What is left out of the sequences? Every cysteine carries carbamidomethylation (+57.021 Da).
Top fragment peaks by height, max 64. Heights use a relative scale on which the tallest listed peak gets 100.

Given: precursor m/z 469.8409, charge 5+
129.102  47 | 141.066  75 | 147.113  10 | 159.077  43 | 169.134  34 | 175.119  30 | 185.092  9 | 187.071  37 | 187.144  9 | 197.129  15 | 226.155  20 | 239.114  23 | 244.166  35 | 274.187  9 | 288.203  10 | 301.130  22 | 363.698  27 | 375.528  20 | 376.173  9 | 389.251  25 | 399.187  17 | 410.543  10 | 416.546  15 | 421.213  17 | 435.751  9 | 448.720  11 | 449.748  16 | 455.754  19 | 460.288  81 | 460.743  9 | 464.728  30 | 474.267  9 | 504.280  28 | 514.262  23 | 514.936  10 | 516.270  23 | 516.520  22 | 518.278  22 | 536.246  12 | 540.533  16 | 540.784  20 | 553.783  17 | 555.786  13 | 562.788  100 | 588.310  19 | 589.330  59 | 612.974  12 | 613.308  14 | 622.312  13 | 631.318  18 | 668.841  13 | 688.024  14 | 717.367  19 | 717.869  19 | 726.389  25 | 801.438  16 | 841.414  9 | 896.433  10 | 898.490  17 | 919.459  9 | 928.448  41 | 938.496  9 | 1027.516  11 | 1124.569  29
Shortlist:
* ADPPKTHVTHHPVSDHEATLR, 99%
PTMs: none
Calculated mass: 2344.1672 Da
Precursor mass error: +0.4 ppm
Bond coverage: 14 of 20
Precursor neutral mass: 2344.168 Da
Peak assignments:
mz,ion
175.119,y1
288.203,y2
389.251,y3
460.288,y4
589.330,y5
726.389,y6
363.698,y6++
841.414,y7
421.213,y7++
928.448,y8
464.728,y8++
1027.516,y9
514.262,y9++
1124.569,y10
562.788,y10++
375.528,y10+++
631.318,y11++
612.974,y16+++
688.024,y18+++
187.071,b2
553.783,y10-H2O++
622.312,y11-H2O++
159.077,a2
169.134,internal PV-CO
197.129,internal PV
226.155,internal PK
239.114,internal TH
376.173,internal THH
399.187,internal PVSD
536.246,internal PVSDH
613.308,y16+++ M+1

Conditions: Sample organism: Homo sapiens. Recorded for this sample: clinical group: histologically normal; time: adult; material: natural killer cells; extract: basic reversed-phase peptide fractionation; method: basic reversed-phase fractionation, LTQ Orbitrap Elite; fraction: 17. Precursors were fragmented using HCD.